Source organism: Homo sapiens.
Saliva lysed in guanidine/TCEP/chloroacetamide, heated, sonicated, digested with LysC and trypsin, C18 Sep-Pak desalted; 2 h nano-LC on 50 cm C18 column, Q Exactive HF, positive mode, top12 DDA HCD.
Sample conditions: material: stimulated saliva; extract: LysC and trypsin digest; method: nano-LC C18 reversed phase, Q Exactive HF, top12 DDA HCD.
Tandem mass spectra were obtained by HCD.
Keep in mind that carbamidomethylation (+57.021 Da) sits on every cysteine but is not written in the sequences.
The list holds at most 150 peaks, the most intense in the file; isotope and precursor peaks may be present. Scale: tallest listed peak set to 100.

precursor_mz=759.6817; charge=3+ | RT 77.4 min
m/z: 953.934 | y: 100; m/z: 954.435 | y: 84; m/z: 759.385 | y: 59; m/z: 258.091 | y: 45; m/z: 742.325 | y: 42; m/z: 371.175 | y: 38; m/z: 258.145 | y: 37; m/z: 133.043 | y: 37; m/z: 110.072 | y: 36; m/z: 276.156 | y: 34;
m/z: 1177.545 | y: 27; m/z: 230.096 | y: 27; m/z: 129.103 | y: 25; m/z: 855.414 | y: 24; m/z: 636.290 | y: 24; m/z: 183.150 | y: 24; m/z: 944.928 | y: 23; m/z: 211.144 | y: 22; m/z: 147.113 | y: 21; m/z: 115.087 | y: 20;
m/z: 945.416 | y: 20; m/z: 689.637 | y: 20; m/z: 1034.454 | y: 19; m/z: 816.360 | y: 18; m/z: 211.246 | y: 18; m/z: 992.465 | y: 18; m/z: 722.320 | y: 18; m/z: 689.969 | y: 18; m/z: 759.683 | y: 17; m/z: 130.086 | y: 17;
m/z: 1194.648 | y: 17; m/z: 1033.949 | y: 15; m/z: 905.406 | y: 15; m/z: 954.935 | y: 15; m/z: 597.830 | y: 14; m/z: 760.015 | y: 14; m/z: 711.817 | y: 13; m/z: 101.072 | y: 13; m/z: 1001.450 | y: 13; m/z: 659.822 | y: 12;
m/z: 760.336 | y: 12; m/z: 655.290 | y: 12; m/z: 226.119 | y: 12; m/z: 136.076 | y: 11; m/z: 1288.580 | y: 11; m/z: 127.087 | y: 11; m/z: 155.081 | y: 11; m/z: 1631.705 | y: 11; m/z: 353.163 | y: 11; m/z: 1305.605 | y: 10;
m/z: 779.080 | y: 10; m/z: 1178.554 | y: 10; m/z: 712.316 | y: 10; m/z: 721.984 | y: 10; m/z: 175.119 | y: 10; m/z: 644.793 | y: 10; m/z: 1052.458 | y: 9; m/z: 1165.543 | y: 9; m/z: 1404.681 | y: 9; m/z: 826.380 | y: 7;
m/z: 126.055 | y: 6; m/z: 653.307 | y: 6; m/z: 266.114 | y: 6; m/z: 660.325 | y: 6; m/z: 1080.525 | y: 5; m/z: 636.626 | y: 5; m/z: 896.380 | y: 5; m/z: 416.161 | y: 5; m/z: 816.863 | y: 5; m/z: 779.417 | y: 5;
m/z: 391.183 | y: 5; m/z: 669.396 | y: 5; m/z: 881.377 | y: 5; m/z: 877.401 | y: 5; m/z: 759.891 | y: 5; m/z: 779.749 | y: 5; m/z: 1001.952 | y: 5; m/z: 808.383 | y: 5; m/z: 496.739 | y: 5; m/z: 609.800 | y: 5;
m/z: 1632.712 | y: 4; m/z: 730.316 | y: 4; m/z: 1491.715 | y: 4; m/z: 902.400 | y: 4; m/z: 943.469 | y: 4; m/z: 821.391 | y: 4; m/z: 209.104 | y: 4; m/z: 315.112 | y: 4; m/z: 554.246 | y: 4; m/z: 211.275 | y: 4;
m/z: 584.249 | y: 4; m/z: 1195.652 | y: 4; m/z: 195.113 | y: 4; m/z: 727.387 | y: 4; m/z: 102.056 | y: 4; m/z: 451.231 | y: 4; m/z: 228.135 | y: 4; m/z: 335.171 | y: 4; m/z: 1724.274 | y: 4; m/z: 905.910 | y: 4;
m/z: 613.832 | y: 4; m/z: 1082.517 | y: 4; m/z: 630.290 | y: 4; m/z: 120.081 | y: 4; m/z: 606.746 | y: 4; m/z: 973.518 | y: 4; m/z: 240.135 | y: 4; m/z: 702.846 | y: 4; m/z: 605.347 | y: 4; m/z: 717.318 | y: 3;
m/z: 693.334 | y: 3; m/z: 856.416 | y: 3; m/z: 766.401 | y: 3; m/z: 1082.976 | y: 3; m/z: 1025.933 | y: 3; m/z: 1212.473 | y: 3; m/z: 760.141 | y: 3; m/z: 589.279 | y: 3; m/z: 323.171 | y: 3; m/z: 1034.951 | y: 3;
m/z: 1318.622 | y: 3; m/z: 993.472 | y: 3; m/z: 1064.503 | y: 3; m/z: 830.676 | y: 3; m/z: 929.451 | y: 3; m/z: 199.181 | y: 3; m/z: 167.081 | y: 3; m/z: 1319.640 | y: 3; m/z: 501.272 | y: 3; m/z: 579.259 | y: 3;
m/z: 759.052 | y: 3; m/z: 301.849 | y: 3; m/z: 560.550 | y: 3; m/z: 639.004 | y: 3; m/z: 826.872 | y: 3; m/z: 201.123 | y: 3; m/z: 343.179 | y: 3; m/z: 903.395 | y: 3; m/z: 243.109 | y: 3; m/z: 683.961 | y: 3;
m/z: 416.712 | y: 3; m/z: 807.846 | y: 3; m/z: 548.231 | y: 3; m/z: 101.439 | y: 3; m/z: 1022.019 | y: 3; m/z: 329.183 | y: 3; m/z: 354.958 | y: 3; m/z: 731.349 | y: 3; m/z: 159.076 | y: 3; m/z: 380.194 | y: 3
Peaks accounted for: imm. Q = 101.072 | imm. E = 102.056 | imm. H = 110.072 | int PG-CO = 127.087 | y1-H2O = 129.103 | y1-NH3 = 130.086 | imm. C(cam) = 133.043 | imm. Y = 136.076 | y1 = 147.113 | int PG = 155.081 | int GT = 159.076 | a2 = 183.150 | int IS = 201.123 | int AH = 209.104 | b2 = 211.144 | int VQ = 228.135 | int PC-CO = 230.096 | int QGG = 243.109 | int PC = 258.091 | y2-H2O = 258.145 | y2 = 276.156 | int CPG = 315.112 | a3 = 343.179 | b3-H2O = 353.163 | b3 = 371.175 | y3 = 391.183 | int CPGT = 416.161 | y8++ = 496.739 | y4 = 554.246 | y11++ = 589.279 | y18+++ = 636.290 | y18+++ 13C = 636.626 | y12-NH3++ = 644.793 | y12++ = 653.307 | y5 = 655.290 | y19+++ = 689.637 | y19+++ 13C = 689.969 | y13++ = 702.846 | b14++ = 711.817 | b14++ 13C = 712.316 | y20+++ = 721.984 | y20+++ 13C = 722.320 | y6 = 742.325 | parent+++ = 759.683 | parent+++ 13C = 760.015 | y15++ = 826.380 | y7 = 855.414 | y7 13C = 856.416 | y17++ = 905.406 | y17++ 13C = 905.910 | y18-H2O++ = 944.928 | y18-NH3++ = 945.416 | y18++ = 953.934 | y18++ 13C = 954.435 | y18++ 13C2 = 954.935 | y8 = 992.465 | y8 13C = 993.472 | b19++ = 1001.450 | b19++ 13C = 1001.952 | y19++ = 1033.949 | y19++ 13C = 1034.454 | y19++ 13C2 = 1034.951 | y11 = 1177.545 | y11 13C = 1178.554 | y12-NH3 = 1288.580 | y12 = 1305.605 | y13 = 1404.681 | y14 = 1491.715
Matches:
- LPCPGTCSVQGGAHISTYDEK, probability 0.99
Chemical formula: C95H149N27O34S2 | Calculated monoisotopic mass: 2276.0202 Da | Mass error: +1.4 ppm | Share of listed intensity explained: 70% | Cleavages seen: 17 of 20 | Source protein: Mucin-5B (MUC5B, Q9HC84)